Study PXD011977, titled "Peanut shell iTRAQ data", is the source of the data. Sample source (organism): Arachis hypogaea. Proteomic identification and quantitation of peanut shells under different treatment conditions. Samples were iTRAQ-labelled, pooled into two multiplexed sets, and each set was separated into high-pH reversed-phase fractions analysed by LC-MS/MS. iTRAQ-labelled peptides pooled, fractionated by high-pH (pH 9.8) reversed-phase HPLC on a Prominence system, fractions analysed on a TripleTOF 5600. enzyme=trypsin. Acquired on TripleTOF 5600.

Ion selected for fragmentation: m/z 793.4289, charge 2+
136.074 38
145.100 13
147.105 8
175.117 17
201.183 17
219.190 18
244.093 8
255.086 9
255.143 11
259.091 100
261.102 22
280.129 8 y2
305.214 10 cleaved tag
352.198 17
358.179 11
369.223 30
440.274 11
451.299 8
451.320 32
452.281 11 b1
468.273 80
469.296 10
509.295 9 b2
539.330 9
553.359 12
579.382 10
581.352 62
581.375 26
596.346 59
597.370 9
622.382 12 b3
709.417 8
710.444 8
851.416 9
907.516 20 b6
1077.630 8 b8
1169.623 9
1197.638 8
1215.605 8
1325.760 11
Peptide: [+304.2054]-FGIIGDLGQTFN (80%); alternatively something unlisted (20%)
Precursor neutral mass: 1584.843 Da